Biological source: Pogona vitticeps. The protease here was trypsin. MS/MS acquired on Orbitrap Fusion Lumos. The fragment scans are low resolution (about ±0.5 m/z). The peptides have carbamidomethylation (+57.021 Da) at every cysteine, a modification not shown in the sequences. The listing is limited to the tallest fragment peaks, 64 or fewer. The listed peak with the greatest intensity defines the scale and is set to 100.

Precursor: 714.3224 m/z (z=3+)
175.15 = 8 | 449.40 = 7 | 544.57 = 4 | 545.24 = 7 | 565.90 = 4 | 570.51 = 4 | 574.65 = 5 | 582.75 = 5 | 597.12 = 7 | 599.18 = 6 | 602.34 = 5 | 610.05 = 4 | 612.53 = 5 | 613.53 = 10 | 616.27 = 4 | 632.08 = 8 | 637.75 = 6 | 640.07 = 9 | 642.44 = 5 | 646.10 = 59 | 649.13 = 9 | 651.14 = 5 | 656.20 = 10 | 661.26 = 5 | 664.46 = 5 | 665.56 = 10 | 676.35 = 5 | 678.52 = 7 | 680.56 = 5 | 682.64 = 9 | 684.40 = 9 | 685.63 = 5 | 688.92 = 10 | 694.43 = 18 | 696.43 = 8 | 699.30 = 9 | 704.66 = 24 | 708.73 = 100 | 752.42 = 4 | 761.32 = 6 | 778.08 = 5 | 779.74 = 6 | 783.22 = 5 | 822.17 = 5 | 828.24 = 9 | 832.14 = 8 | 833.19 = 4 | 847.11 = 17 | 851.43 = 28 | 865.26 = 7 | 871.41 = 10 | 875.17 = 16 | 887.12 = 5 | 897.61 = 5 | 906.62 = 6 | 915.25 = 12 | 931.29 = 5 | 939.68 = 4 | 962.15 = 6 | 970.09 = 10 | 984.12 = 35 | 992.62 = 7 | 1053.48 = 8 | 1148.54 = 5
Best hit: SCQPSRRSESDVSSEHHR (90%)
PTMs: only the fixed ones
Elemental formula: C82H133N33O33S
Precursor error: -0.5 ppm
Explained intensity: 46%
Bonds covered: 8 of 17
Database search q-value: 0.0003
Protein match: Serine/threonine-protein kinase BRSK1 (BRSK1, A0A6J0TJ53)
Protein positions: 672-689
Species: Pogona vitticeps
Fragment ions:
- parent-H2O 3+, 708.73
- b11 2+, 646.10
- b17 2+, 984.12
- y7, 851.43
- b15 2+, 847.11
- b16 2+, 915.25
- y5, 665.56
- b6-NH3, 699.30
- y16 3+, 632.08
- y1, 175.15
- y9, 1053.48
- y3, 449.40
- y6, 752.42